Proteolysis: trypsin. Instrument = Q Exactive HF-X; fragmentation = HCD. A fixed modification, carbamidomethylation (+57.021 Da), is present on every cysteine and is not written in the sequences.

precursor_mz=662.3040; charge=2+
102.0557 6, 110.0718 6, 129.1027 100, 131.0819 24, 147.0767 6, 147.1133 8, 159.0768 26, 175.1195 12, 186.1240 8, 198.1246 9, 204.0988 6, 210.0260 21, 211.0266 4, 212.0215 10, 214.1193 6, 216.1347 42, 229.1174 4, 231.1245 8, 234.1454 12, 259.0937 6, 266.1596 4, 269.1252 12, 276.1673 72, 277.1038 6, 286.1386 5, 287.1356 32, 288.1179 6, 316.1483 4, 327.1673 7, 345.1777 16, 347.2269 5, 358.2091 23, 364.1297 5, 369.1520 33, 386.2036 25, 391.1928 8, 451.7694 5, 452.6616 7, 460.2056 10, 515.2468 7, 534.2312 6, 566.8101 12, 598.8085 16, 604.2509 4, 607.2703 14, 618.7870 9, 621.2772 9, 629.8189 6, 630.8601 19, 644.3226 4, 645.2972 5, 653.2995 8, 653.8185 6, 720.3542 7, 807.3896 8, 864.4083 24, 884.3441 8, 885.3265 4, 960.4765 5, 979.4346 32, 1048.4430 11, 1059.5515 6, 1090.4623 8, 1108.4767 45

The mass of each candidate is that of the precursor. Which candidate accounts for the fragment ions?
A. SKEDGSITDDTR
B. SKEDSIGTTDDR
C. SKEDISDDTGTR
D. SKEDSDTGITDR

Answer: A, SKEDGSITDDTR. The matched b and y ions number 14 for A, 9 for B, 10 for C and 9 for D.

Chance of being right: 0.99
What each peak is:
y2 276.1673
y10 1108.4767
b2 216.1347
y9 979.4346
y8 864.4083
b3 345.1777
y5 607.2703
y1 175.1195
b10 1048.4430
b4 460.2056
y11²⁺ 618.7870
b2-H2O 198.1246
y3 391.1928
y7 807.3896
precursor-H2O²⁺ 653.2995
y10-H2O 1090.4623
y6 720.3542
b3-H2O 327.1673
imm(E) 102.0557